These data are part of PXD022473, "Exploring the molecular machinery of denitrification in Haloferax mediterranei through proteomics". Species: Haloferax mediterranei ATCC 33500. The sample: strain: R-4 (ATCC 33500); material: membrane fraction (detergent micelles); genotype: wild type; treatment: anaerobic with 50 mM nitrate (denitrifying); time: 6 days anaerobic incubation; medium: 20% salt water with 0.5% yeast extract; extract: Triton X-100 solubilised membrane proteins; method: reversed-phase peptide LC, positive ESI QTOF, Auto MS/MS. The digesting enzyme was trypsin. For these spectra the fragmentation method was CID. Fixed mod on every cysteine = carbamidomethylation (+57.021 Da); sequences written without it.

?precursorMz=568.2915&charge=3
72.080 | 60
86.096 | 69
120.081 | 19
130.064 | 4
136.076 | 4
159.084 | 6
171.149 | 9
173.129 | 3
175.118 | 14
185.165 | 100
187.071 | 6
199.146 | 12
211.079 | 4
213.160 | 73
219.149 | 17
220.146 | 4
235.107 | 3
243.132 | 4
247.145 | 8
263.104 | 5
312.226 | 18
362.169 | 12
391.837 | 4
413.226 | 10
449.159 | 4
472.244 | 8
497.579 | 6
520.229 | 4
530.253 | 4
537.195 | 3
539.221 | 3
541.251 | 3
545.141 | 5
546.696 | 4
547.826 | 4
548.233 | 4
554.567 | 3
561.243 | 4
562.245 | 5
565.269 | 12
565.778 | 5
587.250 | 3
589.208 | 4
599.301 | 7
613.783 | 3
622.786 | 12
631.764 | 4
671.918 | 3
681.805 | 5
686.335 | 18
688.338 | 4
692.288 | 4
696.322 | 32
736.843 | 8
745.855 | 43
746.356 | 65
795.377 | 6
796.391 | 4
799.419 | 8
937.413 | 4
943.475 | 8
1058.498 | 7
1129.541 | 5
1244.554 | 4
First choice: LVVFDADGSISWTHR (0.99)
Mods: none
Monoisotopic mass: 1701.8475 Da
Bonds covered: 12 of 14
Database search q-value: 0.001
Species: Haloferax mediterranei
Measured neutral mass: 1701.853 Da
Termini: one end was not made by the enzyme
Order taken from the database: G8-S9, T13-H14
Peak identities: 175.118 (y1), 413.226 (y3), 599.301 (y4), 686.335 (y5), 799.419 (y6), 943.475 (y8), 472.244 (y8(2+)), 1058.498 (y9), 1129.541 (y10), 565.269 (y10(2+)), 1244.554 (y11), 622.786 (y11(2+)), 696.322 (y12(2+)), 745.855 (y13(2+)), 795.377 (y14(2+)), 213.160 (b2), 312.226 (b3), 613.783 (y11-18(2+)), 736.843 (y13-18(2+)), 185.165 (a2), 187.071 (internal-DA), 219.149 (internal-VF-28), 235.107 (internal-FD-28), 247.145 (internal-VF), 263.104 (internal-FD), 362.169 (internal-VFD), 72.080 (immonium V), 86.096 (immonium L/I), 120.081 (immonium F), 746.356 (y13(2+) iso1)